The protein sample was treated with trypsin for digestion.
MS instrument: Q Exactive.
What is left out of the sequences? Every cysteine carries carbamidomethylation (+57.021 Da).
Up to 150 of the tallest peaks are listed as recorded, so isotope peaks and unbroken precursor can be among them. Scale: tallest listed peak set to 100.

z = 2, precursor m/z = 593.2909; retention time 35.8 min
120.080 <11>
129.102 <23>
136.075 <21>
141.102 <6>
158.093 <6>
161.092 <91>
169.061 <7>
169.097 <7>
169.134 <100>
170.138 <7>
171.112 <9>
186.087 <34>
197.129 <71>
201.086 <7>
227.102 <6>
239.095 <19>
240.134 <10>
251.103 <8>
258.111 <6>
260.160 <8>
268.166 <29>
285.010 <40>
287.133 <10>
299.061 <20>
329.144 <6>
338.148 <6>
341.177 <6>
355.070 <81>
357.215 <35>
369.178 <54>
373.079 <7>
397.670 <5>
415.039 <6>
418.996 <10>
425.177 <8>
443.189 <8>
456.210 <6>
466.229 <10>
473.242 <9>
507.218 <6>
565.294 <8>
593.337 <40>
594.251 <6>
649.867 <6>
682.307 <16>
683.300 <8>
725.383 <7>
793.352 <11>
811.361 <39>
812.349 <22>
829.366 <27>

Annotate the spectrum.
161.09 [y2], 369.18 [internal PAAE], 811.36 [b9-H2O], 357.22 [y4], 186.09 [b2], 268.17 [internal PVA], 829.37 [b9], 812.35 [b9-NH3], 287.13 [b3], 240.13 [internal PAA], 466.23 [internal PAAEP], 565.29 [internal PAAEPV], 260.16 [y3], 443.19 [b5-H2O], 683.30 [b8-NH3], 725.38 [y8], 169.06 [b2-NH3], 158.09 [a2]

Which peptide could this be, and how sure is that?
ANTSSPAAEPVAA (99%)